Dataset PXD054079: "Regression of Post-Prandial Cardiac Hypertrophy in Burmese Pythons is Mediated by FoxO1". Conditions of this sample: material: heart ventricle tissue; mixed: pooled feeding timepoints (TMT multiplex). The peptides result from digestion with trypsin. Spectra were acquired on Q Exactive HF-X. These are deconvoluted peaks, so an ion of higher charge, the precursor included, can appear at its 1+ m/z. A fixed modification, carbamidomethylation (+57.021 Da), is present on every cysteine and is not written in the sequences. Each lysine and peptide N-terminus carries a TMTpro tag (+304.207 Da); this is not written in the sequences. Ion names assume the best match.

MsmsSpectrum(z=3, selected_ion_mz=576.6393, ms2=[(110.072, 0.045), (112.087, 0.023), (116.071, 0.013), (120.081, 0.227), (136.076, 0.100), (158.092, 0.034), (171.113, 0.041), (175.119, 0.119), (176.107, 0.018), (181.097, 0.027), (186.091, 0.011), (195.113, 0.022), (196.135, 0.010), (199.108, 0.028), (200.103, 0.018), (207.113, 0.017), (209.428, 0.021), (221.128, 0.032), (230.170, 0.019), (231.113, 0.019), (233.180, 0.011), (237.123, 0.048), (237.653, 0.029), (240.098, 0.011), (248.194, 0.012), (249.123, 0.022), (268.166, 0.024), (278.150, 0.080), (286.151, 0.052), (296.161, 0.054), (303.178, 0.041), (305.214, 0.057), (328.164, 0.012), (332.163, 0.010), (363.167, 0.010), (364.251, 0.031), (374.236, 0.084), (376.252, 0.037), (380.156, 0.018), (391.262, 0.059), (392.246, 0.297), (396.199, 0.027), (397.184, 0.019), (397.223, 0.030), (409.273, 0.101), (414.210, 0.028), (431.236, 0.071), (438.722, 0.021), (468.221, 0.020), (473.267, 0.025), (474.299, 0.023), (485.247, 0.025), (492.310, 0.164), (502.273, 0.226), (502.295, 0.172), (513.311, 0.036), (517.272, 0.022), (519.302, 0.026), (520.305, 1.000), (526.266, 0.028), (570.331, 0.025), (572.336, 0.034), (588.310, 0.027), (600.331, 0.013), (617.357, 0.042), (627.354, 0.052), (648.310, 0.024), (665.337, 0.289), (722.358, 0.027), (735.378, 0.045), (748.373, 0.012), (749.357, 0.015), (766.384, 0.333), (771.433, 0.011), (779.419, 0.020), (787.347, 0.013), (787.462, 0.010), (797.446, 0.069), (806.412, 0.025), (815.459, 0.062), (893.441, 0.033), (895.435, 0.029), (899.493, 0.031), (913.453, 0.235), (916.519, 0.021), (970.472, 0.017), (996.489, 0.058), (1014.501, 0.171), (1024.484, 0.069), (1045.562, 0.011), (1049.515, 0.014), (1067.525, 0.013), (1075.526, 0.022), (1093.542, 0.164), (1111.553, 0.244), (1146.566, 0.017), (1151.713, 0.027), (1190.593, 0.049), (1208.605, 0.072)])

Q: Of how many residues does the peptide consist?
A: The peptide is 12 residues long.

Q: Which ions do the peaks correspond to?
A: y1 +R (175.119) | y2 +Q (303.178) | y3 +Q (431.236) | y4 +A (502.273) | y5 +Y (665.337) | y6 +T (766.384) | y7 +F (913.453) | y8 +T (1014.501) | y9 +P (1111.553) | y10 +P (1208.605) | b1 +S (392.246) | b2 +Q (520.305) | b3 +P (617.357) | b5 +PT (815.459) | y1-17 (158.092) | y2-17 (286.151) | y3-17 (414.210) | y4-17 (485.247) | y5-17 (648.310) | y6-18 (748.373) | y6-17 (749.357) | y7-18 (895.435) | y8-18 (996.489) | y9-18 (1093.542) | y10-18 (1190.593) | b2-18 (502.295) | b3-17 (600.331) | b5-18 (797.446) | b7-18 (1045.562) | a1 (364.251) | a2 (492.310) | a5 (787.462) | internal PT-28 (171.113) | internal PT-18 (181.097) | internal PP (195.113) | internal PT (199.108) | internal AQ (200.103) | internal TF-28 (221.128) | internal TF-18 (231.113) | internal TF (249.123) | internal PPT-18 (278.150) | internal PPT (296.161) | internal AQQ (328.164) | internal YAQ (363.167) | imm. R-17 (112.087) | imm. F (120.081) | imm. Y (136.076) | tag ion (305.214)

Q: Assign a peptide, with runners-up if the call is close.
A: SQPPTFTYAQQR
Match confidence: 99%
Alternatives: none close